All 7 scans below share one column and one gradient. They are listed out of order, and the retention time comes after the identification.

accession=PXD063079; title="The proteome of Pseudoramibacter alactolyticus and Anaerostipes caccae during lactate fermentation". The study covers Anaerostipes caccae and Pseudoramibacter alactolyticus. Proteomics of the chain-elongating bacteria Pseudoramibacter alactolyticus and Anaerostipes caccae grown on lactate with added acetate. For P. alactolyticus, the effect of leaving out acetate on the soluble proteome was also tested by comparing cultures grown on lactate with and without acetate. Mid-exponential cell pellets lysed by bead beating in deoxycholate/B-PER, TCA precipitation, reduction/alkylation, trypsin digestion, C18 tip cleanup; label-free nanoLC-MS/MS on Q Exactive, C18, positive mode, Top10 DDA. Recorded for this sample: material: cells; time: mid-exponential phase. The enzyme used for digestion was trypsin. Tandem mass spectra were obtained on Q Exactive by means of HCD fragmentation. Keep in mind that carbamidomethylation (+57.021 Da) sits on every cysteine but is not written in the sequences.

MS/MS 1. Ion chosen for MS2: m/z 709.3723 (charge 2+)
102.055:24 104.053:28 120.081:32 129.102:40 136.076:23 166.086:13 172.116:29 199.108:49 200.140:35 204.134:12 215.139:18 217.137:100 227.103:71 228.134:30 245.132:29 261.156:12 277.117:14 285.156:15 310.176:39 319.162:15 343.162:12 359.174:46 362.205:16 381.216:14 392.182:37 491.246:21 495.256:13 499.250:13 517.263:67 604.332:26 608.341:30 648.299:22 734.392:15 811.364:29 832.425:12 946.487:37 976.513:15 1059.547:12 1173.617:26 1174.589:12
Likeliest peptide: MININEVIETNK (almost certain, 99%)
Fragment ions: y2 (261.156), y3 (362.205), y4 (491.246), y5 (604.332), y8 (946.487), y10 (1173.617), b2 (245.132), b3 (359.174), y1-H2O (129.102), a2 (217.137), NEV internal (343.162), imm E (102.055), imm M (104.053)
RT: 41.4 min

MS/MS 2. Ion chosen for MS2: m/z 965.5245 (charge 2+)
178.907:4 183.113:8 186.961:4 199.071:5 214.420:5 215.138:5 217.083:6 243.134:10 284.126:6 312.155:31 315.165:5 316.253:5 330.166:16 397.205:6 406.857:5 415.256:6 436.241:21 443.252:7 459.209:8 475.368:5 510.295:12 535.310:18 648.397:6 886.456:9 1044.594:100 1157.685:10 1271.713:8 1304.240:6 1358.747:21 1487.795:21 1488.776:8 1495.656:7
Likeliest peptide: ISEIESNLPADLIVTTSK (almost certain, 99%)
Fragment ions: y4 (436.241), y5 (535.310), y6 (648.397), y10 (1044.594), y11 (1157.685), y12 (1271.713), y13 (1358.747), y14 (1487.795), b3 (330.166), b4 (443.252), b8 (886.456), b2-H2O (183.113), b3-H2O (312.155), a4 (415.256), SE-H2O internal (199.071), EI-CO internal (215.138), SE internal (217.083), EI internal (243.134), PAD internal (284.126), SNL internal (315.165), SEIE internal (459.209), PADLI internal (510.295)
RT: 48.4 min

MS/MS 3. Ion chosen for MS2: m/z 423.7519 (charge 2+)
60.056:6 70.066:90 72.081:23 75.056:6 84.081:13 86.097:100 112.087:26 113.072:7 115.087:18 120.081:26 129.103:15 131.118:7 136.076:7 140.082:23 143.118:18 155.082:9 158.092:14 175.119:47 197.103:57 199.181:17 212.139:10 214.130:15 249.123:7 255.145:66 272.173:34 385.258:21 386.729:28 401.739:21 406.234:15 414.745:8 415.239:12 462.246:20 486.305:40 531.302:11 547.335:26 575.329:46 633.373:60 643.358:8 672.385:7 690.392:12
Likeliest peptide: GRFTLPR (almost certain, 99%)
Fragment ions: y1 (175.119), y2 (272.173), y3 (385.258), y4 (486.305), y5 (633.373), b2 (214.130), b4 (462.246), b5 (575.329), b6 (672.385), y1-NH3 (158.092), y2-NH3 (255.145), y6-NH3²⁺ (386.729), b2-NH3 (197.103), a5 (547.335), p-H2O²⁺ (414.745), p-NH3²⁺ (415.239), FT internal (249.123), imm P (70.066), imm L/I (86.097), imm R-NH3 (112.087), imm F (120.081)
RT: 19.3 min

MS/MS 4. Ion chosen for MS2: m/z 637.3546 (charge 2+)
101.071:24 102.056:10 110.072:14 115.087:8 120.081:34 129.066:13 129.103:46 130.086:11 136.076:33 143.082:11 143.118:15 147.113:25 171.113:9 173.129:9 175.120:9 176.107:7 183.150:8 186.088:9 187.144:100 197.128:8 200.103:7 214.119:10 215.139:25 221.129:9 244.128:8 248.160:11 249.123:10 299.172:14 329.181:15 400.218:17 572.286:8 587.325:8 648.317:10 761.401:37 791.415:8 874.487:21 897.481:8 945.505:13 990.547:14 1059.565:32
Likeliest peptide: TINAIIDETGVK (almost certain, 99%)
Fragment ions: y1 (147.113), y6 (648.317), y7 (761.401), y8 (874.487), y10 (1059.565), b2 (215.139), b3 (329.181), b4 (400.218), y1-H2O (129.103), y1-NH3 (130.086), b2-H2O (197.128), a2 (187.144), NA internal (186.088), INA internal (299.172), imm E (102.056)
RT: 33.4 min

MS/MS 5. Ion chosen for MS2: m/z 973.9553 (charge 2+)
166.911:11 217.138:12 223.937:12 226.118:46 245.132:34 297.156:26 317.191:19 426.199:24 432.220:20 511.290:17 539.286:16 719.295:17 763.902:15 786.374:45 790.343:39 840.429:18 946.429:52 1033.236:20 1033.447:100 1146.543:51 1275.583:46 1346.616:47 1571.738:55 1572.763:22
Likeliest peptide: IMMPQAEISGVAGDDDAAR (almost certain, 99%)
Fragment ions: y3 (317.191), y4 (432.220), y7 (719.295), y8 (790.343), y10 (946.429), y11 (1033.447), y12 (1146.543), y13 (1275.583), y14 (1346.616), y16 (1571.738), y16²⁺ (786.374), b2 (245.132), a2 (217.138), PQ internal (226.118), PQA internal (297.156), PQAE internal (426.199), PQAEI internal (539.286)
RT: 37.1 min

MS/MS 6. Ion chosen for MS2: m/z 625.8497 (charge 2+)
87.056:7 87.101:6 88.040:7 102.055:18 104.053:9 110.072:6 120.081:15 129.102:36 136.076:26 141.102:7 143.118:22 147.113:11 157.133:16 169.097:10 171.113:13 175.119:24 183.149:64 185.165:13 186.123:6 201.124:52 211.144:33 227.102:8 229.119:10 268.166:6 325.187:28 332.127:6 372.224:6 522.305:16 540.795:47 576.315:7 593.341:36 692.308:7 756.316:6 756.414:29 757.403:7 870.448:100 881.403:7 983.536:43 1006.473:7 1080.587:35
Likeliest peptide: VAPLNYASFIR (almost certain, 99%)
Fragment ions: y1 (175.119), y4 (522.305), y5 (593.341), y6 (756.414), y7 (870.448), y8 (983.536), y9 (1080.587), y9²⁺ (540.795), y10²⁺ (576.315), b2 (171.113), b3 (268.166), a2 (143.118), AP-CO internal (141.102), AP internal (169.097), PL-CO internal (183.149), PL internal (211.144), PLN internal (325.187), imm N (87.056), imm F (120.081), imm Y (136.076)
RT: 44.9 min

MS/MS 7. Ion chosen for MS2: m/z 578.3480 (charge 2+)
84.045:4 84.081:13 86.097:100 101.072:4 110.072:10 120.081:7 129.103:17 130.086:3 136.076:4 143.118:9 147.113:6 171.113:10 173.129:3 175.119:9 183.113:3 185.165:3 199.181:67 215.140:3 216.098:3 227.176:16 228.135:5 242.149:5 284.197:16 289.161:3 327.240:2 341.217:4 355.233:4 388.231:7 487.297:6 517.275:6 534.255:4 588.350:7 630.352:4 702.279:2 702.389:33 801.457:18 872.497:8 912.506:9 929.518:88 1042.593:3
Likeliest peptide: LIGAVNTVVNR (almost certain, 99%)
Fragment ions: y1 (175.119), y2 (289.161), y3 (388.231), y4 (487.297), y5 (588.350), y6 (702.389), y7 (801.457), y8 (872.497), y9 (929.518), y10 (1042.593), b2 (227.176), b3 (284.197), b4 (355.233), a2 (199.181), a4 (327.240), IG-CO internal (143.118), IG internal (171.113), NT internal (216.098), GAV internal (228.135), IGA internal (242.149), IGAV internal (341.217), imm L/I (86.097)
RT: 25.8 min